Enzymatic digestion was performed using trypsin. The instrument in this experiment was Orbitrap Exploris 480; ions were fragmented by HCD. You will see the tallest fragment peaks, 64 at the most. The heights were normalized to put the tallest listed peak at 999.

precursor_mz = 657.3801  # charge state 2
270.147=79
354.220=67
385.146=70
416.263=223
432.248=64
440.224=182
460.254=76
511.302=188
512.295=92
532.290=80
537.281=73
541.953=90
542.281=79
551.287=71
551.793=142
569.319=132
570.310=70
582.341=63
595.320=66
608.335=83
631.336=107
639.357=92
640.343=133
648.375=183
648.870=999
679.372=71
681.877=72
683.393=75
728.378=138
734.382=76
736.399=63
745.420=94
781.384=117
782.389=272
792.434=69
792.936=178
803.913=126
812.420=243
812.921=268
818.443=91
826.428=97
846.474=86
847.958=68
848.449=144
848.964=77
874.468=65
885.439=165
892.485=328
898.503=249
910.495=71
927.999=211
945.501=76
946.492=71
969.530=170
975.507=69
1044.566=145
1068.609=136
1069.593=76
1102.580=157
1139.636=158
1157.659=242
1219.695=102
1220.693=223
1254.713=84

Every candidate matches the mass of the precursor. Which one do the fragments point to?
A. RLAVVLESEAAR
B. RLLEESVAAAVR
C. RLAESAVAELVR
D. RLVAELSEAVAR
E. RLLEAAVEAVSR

Final answer: D, RLVAELSEAVAR. How many b and y ions does each candidate match? 5 for A, 6 for B, 3 for C, 10 for D and 4 for E.

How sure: 0.99
Peaks accounted for: 416.26 [y4]; 745.42 [y7]; 874.47 [y8]; 945.50 [y9]; 1044.57 [y10]; 1157.66 [y11]; 898.50 [b8]; 969.53 [b9]; 1068.61 [b10]; 1139.64 [b11]; 648.38 [parent-H2O 2+]; 648.87 [parent-NH3 2+]